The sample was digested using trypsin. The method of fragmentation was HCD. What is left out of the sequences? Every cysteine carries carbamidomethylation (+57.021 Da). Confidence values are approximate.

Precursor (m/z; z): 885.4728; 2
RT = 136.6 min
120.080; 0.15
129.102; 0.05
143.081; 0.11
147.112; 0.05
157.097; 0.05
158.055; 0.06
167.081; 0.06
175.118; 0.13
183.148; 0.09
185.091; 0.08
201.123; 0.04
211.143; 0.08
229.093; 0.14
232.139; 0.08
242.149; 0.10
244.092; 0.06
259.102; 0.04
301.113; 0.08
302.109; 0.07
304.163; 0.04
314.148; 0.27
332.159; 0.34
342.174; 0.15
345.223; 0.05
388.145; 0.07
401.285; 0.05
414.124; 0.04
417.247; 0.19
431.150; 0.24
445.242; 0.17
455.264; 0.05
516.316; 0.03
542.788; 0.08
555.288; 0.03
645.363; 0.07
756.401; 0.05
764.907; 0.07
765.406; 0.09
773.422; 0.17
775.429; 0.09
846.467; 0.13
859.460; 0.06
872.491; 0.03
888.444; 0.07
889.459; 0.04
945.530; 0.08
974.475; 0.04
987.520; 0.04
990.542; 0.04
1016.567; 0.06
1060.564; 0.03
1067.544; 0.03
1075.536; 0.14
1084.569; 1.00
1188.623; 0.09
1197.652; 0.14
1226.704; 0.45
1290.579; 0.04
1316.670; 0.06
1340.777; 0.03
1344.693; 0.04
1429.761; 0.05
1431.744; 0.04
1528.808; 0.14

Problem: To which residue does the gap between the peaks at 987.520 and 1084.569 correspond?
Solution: Subtraction gives 97.049, which matches the residue mass of proline (P) (97.053).

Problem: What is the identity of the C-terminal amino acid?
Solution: The residue is arginine (R).

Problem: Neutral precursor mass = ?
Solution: 1768.931 Da [(m/z − 1.00728) × 2].

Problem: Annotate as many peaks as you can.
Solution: 175.118 y1+, 232.139 y2+, 645.363 y7+, 773.422 y8+, 888.444 y9+, 987.520 y10+, 1084.569 y11+, 542.788 y11++, 1197.652 y12+, 1431.744 y14+, 1528.808 y15+, 764.907 y15++, 143.081 b1+, 242.149 b2+, 756.401 y8-NH3+, 1067.544 y11-NH3+, 555.288 b5-H2O+, 301.113 internal-DQG, 314.148 internal-PSF-H2O, 332.159 internal-PSF, 445.242 internal-PSFL, 120.080 imm(F), 765.406 y15++ M+1

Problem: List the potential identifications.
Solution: (carb)-VVPSFLPVDQGGSLVGR
Confidence: 98%
Alternative assignments: -

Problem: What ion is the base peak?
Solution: m/z 1084.569 is assigned as y11+, that is, the last 11 residues (PVDQGGSLVGR), charge 1+.

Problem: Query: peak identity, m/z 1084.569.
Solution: The peak at m/z 1084.569 comes from y11+, that is, the last 11 residues (PVDQGGSLVGR), charge 1+.

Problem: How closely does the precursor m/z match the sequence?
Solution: That is an error of -9.1 ppm, since the calculated m/z is 885.4809.

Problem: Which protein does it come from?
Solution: Desmoglein-2 (DSG2, Q14126), residues 668 to 684.